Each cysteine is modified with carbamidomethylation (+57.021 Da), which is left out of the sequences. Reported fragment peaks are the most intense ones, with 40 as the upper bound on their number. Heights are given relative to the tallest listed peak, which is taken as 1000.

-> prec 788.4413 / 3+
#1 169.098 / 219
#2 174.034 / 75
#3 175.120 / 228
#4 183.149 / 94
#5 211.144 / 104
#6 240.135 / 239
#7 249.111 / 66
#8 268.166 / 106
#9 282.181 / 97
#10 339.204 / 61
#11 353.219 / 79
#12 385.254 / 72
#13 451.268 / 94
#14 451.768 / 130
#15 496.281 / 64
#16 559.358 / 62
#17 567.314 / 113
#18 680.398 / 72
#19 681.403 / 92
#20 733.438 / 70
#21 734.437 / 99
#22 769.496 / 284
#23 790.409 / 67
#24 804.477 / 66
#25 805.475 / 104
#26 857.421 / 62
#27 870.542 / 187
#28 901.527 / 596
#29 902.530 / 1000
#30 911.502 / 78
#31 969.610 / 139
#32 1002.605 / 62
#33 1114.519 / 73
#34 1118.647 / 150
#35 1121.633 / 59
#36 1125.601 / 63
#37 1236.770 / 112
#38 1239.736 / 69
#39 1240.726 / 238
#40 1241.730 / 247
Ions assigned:
175.12,y1 +R
733.44,y6
804.48,y7 +A
901.53,y8 +P
451.27,y8^2+
1239.74,y12
496.28,b5
567.31,b6 +A
680.40,b7 +I
240.14,internal-AAP
268.17,internal-AVP
282.18,internal-PLA
339.20,internal-PAAV
353.22,internal-PLAA
Proposed peptide: VDPLAAISSGAAAPAAVPAGFQLIR
Estimated probability: 90%
Formula: C107H175N29O31
Explained intensity: 33%
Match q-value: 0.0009
Protein match: Thioredoxin domain-containing protein (CHLRE_13g586050v5, A0A2K3D0R0)

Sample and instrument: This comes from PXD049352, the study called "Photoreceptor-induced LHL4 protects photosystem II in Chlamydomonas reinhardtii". In terms of species, the sample is from Chlamydomonas reinhardtii. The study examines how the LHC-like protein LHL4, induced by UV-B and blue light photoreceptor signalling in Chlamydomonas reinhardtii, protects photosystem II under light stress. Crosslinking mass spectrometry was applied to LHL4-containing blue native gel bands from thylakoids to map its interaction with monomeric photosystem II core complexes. Protein cleavage by trypsin. Spectra from Orbitrap Exploris 480.